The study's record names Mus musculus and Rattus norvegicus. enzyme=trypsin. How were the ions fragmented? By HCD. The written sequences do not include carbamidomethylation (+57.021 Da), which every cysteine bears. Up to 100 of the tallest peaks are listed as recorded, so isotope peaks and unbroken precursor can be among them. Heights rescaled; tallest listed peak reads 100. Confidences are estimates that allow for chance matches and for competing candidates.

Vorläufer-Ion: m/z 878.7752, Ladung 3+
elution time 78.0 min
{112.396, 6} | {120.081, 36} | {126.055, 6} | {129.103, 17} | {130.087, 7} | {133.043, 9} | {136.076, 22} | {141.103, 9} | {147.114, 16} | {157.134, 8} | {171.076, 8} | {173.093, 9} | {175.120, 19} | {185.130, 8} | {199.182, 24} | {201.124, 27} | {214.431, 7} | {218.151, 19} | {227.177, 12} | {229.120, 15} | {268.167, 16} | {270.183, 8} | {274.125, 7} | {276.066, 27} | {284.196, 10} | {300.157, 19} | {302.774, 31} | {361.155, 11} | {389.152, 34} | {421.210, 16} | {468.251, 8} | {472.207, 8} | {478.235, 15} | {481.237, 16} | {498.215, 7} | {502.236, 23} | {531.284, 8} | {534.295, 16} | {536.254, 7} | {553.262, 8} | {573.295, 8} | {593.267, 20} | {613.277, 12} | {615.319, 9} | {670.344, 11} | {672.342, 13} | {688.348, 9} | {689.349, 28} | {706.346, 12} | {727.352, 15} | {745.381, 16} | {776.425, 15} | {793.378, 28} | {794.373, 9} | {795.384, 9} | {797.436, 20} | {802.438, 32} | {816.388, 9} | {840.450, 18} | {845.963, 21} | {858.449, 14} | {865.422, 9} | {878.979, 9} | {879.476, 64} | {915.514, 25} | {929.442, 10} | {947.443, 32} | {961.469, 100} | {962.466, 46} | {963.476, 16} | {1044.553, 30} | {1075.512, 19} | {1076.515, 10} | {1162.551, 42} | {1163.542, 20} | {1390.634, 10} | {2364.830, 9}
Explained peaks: 147.11 -> y1, 218.15 -> y2, 478.24 -> y4, 593.27 -> y5, 706.35 -> y6, 793.38 -> y7, 961.47 -> y9, 481.24 -> y9²⁺, 1075.51 -> y10, 1162.55 -> y11, 1390.63 -> y13, 173.09 -> b2, 688.35 -> b7, 745.38 -> b8, 858.45 -> b9, 129.10 -> y1-H2O, 130.09 -> y1-NH3, 201.12 -> y2-NH3, 268.17 -> b3-H2O, 670.34 -> b7-H2O, 727.35 -> b8-H2O, 840.45 -> b9-H2O, 270.18 -> VGI internal, 284.20 -> GII internal, 389.15 -> ICD internal, 502.24 -> IICD internal, 133.04 -> immonium C(cam), 962.47 -> y9 M+1, 963.48 -> y9 M+2, 1076.52 -> y10 M+1
Call: ATLSSEVGIIICDISNPASLDEMAK (confidence 99%)
Elemental formula: C111H188N28O41S2 | Precursor mass error: +4.2 ppm | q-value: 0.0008 | From protein: Saccharopine dehydrogenase-like oxidoreductase (Sccpdh, Q6AY30) | Organism: Rattus norvegicus | Order not fixed by the main ion series: A1-T2, L3-V7, I10-C12, D13-I14, P17-A18, E22-M23